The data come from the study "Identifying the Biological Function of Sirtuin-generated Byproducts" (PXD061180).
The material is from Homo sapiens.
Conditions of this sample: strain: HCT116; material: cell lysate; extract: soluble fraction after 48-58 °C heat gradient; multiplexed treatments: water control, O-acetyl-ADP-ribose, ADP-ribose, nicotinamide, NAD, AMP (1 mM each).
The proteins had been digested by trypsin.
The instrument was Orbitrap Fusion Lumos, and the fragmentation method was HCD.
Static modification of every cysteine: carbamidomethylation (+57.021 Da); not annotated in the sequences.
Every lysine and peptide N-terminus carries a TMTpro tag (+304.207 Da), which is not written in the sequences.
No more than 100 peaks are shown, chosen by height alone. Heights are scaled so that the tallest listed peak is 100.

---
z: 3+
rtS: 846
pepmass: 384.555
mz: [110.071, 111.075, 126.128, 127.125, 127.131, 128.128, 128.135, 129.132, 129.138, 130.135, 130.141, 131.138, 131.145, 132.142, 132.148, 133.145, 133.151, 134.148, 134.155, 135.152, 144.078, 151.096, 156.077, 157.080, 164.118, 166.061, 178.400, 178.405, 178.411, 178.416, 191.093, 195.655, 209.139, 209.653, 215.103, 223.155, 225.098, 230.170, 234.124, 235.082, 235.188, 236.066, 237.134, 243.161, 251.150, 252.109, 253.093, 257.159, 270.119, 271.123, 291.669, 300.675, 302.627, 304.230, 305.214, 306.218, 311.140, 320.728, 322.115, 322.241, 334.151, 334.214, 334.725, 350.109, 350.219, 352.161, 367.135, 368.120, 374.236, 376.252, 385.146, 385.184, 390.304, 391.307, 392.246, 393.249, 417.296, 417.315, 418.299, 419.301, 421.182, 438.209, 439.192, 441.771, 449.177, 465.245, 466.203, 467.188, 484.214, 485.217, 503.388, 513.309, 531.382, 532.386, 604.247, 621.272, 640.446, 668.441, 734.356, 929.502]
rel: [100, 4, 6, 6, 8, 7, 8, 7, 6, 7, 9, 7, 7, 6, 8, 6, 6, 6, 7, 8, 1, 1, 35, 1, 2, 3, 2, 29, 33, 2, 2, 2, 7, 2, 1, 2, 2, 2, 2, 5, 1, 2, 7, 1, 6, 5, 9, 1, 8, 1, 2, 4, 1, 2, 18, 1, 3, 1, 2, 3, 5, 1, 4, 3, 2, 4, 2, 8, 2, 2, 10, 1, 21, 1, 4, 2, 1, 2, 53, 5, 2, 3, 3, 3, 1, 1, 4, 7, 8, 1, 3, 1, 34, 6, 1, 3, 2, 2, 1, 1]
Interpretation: ILHVDNH (confidence 0.95)
Elemental formula: C45[13C]7H83N13[15N]2O14; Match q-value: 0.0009; Protein match: Proteasome subunit alpha type-1 (PSMA1, P25786); Location: 63-69; Residues whose order the peaks leave open: V4-D5
Fragment assignments: immonium H 110.071, immonium H M+1 111.075, tag reporter 126.128, tag reporter 127.125, tag reporter 127.131, tag reporter 128.128, tag reporter 128.135, tag reporter 129.132, tag reporter 129.138, tag reporter 130.135, tag reporter 130.141, tag reporter 131.138, tag reporter 131.145, tag reporter 132.142, tag reporter 132.148, tag reporter 133.145, tag reporter 133.151, tag reporter 134.148, tag reporter 134.155, tag reporter 135.152, y1 156.077, y1 M+1 157.080, int(HV-CO) 209.139, int(VD) 215.103, int(LH-CO) 223.155, int(HV) 237.134, int(LH) 251.150, y2-H2O 252.109, y2-NH3 253.093, y2 270.119, y2 M+1 271.123, y5-NH3 2+ 302.627, tag ion 305.214, tag ion M+1 306.218, y5 2+ 311.140, b3 2+ 334.725, int(LHV) 350.219, int(HVD) 352.161, y3-H2O 367.135, y3-NH3 368.120, a1 390.304, a1 M+1 391.307, b1 418.299, b1 M+1 419.301, b5 2+ 441.771, int(LHVD) 465.245, y4-H2O 466.203, y4-NH3 467.188, y4 484.214, y4 M+1 485.217, a2 503.388, b2 531.382, b2 M+1 532.386, y5-NH3 604.247, y5 621.272, a3 640.446, b3 668.441, y6 734.356